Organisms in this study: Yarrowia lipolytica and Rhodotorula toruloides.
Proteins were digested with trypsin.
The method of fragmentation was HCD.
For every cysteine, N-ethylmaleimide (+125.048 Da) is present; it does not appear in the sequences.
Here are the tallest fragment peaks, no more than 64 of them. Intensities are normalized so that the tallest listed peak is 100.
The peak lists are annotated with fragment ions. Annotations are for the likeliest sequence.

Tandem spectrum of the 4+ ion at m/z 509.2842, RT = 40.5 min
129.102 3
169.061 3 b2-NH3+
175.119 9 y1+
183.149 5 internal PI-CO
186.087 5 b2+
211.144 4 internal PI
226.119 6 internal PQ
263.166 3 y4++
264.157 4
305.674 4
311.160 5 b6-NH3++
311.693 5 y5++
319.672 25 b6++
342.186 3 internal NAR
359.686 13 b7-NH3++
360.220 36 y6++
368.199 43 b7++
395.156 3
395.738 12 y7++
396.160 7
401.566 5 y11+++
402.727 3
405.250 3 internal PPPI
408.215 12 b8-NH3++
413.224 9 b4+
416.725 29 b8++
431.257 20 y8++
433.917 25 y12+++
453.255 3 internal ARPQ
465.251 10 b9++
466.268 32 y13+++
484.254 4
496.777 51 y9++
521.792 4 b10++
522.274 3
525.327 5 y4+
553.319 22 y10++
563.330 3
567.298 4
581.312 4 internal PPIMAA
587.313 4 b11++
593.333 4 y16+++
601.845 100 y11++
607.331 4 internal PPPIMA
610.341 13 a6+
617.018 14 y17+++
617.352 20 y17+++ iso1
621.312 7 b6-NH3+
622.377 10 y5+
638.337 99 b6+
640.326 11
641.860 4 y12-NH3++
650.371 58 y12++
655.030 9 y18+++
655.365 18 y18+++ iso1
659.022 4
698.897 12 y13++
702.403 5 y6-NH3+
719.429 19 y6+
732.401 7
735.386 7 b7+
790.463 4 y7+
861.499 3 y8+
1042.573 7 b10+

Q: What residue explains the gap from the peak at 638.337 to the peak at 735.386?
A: Here the gap is 97.049, a match for proline (P) with its residue mass of 97.053.

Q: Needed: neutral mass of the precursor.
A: The m/z less the proton mass (1.00728), all multiplied by 4, is 2033.108 Da.

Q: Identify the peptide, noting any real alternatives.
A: ANARPQPPPIMAAPPPPRR
Assignment confidence: secure